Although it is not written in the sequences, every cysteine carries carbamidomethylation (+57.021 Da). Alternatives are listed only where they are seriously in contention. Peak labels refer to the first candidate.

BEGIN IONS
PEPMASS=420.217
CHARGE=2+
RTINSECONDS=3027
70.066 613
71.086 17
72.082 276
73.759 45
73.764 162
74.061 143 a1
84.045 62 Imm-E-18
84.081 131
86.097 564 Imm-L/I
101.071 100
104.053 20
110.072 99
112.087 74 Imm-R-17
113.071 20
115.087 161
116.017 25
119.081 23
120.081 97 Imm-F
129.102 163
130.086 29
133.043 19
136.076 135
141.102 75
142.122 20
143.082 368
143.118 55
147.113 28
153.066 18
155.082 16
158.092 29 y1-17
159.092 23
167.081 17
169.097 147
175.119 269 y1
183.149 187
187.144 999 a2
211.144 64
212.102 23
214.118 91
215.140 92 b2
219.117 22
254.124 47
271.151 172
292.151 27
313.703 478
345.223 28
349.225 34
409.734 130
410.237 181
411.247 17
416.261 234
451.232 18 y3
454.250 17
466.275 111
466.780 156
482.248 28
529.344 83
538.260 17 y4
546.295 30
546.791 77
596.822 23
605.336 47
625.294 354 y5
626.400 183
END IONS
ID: TISSFER
Confidence: highly likely, 90%
Modified residues: none; Chemical formula: C36H58N10O13; Theoretical neutral mass: 838.4185 Da; Explained intensity: 34%; Backbone bonds with an ion: 4 of 6; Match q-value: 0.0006; Measured neutral mass: 838.419 Da

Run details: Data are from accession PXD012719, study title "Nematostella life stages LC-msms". The sample was taken from Nematostella vectensis. Proteins were subjected to digestion with trypsin. Instrument: Q Exactive, HCD.